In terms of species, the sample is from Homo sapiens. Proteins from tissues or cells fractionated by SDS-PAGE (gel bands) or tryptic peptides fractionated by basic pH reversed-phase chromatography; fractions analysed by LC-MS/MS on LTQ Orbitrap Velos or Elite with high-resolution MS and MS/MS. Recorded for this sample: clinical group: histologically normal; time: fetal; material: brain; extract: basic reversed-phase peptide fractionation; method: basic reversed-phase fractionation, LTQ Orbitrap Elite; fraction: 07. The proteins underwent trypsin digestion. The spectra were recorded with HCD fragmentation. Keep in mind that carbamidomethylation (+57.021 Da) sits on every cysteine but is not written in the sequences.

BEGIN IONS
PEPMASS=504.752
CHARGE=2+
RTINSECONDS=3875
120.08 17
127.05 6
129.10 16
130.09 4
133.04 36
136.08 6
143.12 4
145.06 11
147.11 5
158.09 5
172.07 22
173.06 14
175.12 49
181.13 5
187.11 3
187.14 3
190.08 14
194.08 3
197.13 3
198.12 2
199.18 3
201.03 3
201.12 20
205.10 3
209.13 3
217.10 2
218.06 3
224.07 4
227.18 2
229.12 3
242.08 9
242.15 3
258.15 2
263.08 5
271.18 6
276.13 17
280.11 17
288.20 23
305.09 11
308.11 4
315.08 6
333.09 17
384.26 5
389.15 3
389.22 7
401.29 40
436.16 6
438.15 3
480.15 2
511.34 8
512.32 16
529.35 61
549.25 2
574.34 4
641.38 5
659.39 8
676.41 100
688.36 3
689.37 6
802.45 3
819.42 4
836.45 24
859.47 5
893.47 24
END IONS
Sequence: N(+0.98)GCFQLIR (high, 99%)
Formula: C43H69N13O13S
Calculated monoisotopic mass: 1007.4859 Da
Protein match: F-box/WD repeat-containing protein 9 (FBXW9, Q5XUX1)
Taxon: Homo sapiens
Neutral mass: 1007.489 Da
Order taken from the database: none
Ions assigned: Imm-F 120.08 | Imm-C(cam) 133.04 | a2 145.06 | y1-NH3 158.09 | b2 173.06 | y1 175.12 | internal LI-CO 199.18 | internal GC 218.06 | internal LI 227.18 | internal QL 242.15 | y2-NH3 271.18 | internal FQ 276.13 | internal CF-CO 280.11 | y2 288.20 | a3 305.09 | internal CF 308.11 | b3-H2O 315.08 | b3 333.09 | y3-NH3 384.26 | internal FQL 389.22 | y3 401.29 | internal CFQ 436.16 | b4 480.15 | y4-H2O 511.34 | y4-NH3 512.32 | y4 529.35 | internal CFQL 549.25 | y5-NH3 659.39 | y5 676.41 | y6-NH3 819.42 | y6 836.45 | y7 893.47